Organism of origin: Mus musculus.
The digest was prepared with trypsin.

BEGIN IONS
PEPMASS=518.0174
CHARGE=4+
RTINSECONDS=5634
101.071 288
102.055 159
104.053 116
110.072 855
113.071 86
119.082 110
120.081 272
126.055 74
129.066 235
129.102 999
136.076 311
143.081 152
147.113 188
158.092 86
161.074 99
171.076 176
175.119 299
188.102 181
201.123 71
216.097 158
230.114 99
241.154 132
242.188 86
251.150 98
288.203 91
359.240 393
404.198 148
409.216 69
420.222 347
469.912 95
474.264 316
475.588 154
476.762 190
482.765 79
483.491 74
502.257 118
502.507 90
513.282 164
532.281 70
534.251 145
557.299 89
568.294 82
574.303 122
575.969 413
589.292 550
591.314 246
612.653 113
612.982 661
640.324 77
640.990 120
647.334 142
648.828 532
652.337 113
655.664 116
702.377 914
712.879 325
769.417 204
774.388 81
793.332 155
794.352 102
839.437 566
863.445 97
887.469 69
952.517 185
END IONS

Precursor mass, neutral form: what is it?
The calculation (m/z − 1.00728) × 4 returns 2068.040 Da.

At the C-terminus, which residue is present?
Residue: arginine (R).

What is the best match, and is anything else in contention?
NTQGMLKDTQLHLDDALR, very high, 99%

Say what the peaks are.
101.071	imm Q
104.053	imm M
110.072	imm H
158.092	y1-NH3
175.119	y1
188.102	a2
216.097	b2
230.114	internal TQ
242.188	internal LK
251.150	internal LH
288.203	y2
359.240	y3
420.222	y7^2+
474.264	y4
475.588	y12^3+
476.762	y8^2+
513.282	y13^3+
532.281	y9-NH3^2+
575.969	y15^3+
589.292	y5
591.314	y10^2+
640.324	y11-NH3^2+
648.828	y11^2+
652.337	y17^3+
702.377	y6
712.879	y12^2+
769.417	y13^2+
839.437	y7
863.445	y15^2+
952.517	y8

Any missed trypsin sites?
missed=1; after K7.

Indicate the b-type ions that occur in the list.
b2.